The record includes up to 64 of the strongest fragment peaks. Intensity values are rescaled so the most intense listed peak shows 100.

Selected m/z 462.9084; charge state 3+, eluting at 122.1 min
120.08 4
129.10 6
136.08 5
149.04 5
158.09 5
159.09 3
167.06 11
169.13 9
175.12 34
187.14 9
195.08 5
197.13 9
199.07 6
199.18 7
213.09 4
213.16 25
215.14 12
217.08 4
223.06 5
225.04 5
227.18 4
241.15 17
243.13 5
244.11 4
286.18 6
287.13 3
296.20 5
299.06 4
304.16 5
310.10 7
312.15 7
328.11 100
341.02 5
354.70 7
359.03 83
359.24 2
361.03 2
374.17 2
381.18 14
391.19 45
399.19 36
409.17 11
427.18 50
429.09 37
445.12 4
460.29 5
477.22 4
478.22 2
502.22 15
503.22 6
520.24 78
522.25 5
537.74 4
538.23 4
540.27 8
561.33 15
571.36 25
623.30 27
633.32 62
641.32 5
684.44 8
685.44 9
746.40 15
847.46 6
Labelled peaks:
ion	m/z
y1	175.12
y2	304.16
y3	391.19
y4	520.24
y5	633.32
y6	746.40
y7	847.46
b2	213.09
b3	328.11
b4	427.18
b5	540.27
b6	641.32
y1-NH3	158.09
y2-NH3	287.13
y3-NH3	374.17
y4-H2O	502.22
b2-H2O	195.08
b3-H2O	310.10
b4-H2O	409.17
b5-H2O	522.25
b6-H2O	623.30
a4	399.19
LT-CO internal	187.14
LT-H2O internal	197.13
ES-H2O internal	199.07
LL-CO internal	199.18
VL internal	213.16
LT internal	215.14
ES internal	217.08
LL internal	227.18
LE internal	243.13
Putative peptide: (+26.02)-EGDVLTLLESER 85%
Mods: an acetaldehyde adduct on the N-terminus
Share of listed intensity explained: 65%
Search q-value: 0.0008
Organism: Homo sapiens
Stretches of unproven order: E1-G2

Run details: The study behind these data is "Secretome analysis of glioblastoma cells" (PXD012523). Biological source: Homo sapiens. Sample conditions: strain: LN308 glioblastoma cell line; material: conditioned medium (secretome); medium: serum-free DMEM; extract: ethanol-precipitated proteins, tryptic digest. The peptides come from proteins digested with trypsin. Recorded with HCD fragmentation (instrument: Q Exactive).